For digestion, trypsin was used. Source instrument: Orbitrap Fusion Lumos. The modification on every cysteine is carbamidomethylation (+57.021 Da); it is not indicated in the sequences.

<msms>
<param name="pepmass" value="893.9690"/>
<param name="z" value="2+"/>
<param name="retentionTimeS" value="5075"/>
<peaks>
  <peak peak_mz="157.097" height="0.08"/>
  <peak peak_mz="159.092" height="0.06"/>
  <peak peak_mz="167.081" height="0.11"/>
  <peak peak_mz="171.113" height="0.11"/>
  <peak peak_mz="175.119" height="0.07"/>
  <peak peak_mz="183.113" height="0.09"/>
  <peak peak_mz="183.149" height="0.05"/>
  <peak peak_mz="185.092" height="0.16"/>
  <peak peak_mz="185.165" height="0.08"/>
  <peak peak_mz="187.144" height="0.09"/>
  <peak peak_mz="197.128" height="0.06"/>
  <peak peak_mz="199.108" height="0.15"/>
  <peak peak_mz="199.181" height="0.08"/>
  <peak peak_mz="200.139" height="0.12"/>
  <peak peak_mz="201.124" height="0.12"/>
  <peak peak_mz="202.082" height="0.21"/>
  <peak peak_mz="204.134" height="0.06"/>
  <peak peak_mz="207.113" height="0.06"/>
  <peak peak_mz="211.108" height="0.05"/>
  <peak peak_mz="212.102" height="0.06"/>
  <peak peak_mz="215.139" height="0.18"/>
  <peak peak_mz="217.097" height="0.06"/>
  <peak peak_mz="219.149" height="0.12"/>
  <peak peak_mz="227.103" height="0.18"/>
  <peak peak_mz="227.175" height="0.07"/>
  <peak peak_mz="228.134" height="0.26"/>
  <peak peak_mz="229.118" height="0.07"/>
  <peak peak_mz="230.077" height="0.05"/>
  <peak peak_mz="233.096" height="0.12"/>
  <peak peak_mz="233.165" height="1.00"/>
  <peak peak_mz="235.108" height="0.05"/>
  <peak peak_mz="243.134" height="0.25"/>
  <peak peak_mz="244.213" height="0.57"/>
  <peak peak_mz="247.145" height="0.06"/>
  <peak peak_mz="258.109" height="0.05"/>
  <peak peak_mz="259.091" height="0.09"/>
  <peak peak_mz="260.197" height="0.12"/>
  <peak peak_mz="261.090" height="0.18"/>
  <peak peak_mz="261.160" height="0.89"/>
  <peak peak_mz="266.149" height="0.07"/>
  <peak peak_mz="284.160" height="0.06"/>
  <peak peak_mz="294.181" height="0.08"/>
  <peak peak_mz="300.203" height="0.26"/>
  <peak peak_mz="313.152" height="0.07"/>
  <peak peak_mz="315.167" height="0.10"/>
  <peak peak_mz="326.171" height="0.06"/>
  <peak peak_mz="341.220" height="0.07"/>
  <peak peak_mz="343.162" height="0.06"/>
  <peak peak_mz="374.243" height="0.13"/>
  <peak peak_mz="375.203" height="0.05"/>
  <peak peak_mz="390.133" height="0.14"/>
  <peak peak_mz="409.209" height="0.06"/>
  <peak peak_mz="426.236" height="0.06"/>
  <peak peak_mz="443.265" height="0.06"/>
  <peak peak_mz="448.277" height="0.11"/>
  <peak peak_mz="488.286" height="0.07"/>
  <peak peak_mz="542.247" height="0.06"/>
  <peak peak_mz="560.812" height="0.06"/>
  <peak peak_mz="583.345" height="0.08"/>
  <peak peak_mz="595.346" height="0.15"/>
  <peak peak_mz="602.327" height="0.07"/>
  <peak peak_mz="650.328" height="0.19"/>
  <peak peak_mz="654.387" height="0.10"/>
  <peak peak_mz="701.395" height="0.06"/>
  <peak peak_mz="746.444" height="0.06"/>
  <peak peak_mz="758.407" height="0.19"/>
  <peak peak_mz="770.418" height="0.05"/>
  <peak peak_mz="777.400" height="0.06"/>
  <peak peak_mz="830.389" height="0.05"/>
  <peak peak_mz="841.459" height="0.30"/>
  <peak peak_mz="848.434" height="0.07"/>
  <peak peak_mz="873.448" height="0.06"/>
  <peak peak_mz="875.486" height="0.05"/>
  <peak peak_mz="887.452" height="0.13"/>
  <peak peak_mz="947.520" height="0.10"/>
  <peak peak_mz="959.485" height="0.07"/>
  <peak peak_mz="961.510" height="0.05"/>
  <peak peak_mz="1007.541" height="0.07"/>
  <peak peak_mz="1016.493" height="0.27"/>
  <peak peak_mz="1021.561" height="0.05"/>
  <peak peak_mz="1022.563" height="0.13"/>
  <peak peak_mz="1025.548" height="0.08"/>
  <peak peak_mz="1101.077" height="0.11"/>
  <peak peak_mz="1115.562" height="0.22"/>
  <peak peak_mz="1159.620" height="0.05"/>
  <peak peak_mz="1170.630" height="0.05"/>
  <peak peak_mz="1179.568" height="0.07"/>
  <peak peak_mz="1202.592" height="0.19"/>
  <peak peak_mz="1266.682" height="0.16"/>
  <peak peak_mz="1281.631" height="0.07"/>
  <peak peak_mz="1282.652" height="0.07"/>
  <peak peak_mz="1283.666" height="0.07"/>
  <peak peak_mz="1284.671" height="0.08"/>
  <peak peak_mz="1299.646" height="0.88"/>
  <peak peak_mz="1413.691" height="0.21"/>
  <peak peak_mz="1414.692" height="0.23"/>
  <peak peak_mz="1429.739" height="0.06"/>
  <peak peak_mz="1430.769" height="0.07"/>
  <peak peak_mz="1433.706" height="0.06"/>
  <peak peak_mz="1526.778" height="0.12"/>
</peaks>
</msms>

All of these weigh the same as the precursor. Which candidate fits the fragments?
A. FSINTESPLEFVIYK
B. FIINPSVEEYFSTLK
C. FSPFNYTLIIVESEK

Answer: B, FIINPSVEEYFSTLK. Matched b and y ion counts: 1 for A, 15 for B and 1 for C.

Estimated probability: 99%
Explained peaks:
a2 233.165
y2 260.197
b2 261.160
int. PSV-18 266.149
int. PSV 284.160
int. IIN 341.220
b3 374.243
y4 448.277
b4 488.286
int. PSVEE 542.247
y5 595.346
y11^2 650.328
y6 758.407
y7 887.452
y8 1016.493
y9 1115.562
y10 1202.592
y11-18 1281.631
y11 1299.646
y12 1413.691
y12 iso1 1414.692
y13 1526.778